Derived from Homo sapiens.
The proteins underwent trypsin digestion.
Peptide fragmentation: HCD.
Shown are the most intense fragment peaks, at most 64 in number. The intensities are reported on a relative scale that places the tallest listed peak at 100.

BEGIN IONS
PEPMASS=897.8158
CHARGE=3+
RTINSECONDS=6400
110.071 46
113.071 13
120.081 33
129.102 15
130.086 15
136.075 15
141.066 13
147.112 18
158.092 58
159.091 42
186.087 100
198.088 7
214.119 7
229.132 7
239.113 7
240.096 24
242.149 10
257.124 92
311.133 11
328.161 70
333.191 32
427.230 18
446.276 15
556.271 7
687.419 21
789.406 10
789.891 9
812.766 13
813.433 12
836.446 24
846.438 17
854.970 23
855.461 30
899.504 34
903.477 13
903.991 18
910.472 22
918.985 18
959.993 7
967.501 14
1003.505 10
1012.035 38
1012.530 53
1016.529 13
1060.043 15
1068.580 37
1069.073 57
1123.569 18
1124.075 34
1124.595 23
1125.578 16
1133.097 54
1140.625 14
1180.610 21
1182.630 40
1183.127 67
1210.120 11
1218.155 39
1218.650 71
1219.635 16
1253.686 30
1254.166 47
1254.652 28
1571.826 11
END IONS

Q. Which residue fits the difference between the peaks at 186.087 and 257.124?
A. Gap of 71.037 observed, consistent with residue mass 71.037 for alanine (A).

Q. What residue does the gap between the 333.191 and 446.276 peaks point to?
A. Gap 113.085: leucine or isoleucine (L/I), residue mass 113.084.

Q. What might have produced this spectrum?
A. NAAAVELWQHFQRPLQDLQLWK, very likely, 90%

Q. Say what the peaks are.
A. y(1) (147.112), y(2) (333.191), y(3) (446.276), y(5) (687.419), y(13)++ (854.970), y(15)++ (1012.035), y(16)++ (1068.580), y(17)++ (1133.097), y(18)++ (1182.630), y(19)++ (1218.155), b(2) (186.087), b(3) (257.124), b(4) (328.161), b(5) (427.230), b(6) (556.271), b(19)++ (1123.569), y(1)-H2O (129.102), y(1)-NH3 (130.086), b(3)-H2O (239.113), b(3)-NH3 (240.096), b(4)-NH3 (311.133), a(2) (158.092), a(3) (229.132), internal AAA (214.119), internal LQ (242.149), imm(H) (110.071), imm(F) (120.081), imm(W) (159.091), y(15)++ M+1 (1012.530), y(16)++ M+1 (1069.073), b(19)++ M+1 (1124.075), y(18)++ M+1 (1183.127), y(19)++ M+1 (1218.650)

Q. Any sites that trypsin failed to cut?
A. Zero missed sites.